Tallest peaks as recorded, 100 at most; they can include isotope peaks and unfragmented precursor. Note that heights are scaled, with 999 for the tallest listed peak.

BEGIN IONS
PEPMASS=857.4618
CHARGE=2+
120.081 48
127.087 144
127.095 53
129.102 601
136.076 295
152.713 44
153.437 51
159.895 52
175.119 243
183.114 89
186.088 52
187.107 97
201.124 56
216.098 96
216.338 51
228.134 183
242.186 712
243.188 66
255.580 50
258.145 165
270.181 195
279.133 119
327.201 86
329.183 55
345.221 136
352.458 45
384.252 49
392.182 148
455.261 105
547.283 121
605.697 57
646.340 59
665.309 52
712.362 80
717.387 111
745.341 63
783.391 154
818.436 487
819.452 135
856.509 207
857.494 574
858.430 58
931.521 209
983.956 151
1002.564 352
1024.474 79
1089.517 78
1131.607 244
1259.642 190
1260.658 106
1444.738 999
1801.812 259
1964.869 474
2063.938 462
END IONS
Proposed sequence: [Carbamidomethyl]-VIGQQEAITAVSDAVR
Estimated confidence: weak, 60%
Neutral mass: 1712.909 Da
Fragment annotation: a1 at 129.102, y1 at 175.119, internal GQ at 186.088, internal VS at 187.107, a2 at 242.186, a2 isotope at 243.188, internal AVS at 258.145, b2 at 270.181, b3 at 327.201, y3 at 345.221, b4 at 455.261, y5 at 547.283, b6 at 712.362, y7 at 717.387, b7 at 783.391, y8 at 818.436, y9 at 931.521, y10 at 1002.564, y11 at 1131.607, y12 at 1259.642, y14 at 1444.738

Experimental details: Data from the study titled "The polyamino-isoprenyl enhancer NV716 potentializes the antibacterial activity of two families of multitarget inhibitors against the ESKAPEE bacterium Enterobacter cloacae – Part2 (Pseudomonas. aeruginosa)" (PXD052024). The analysed material came from Pseudomonas aeruginosa BWHPSA046. Recorded for this sample: strain: PAO1; material: total cell lysate; extract: streptavidin enrichment of desthiobiotin-clicked proteins. The protease used was trypsin. Instrument | Q Exactive Plus. These are deconvoluted peaks, so an ion of higher charge, the precursor included, can appear at its 1+ m/z.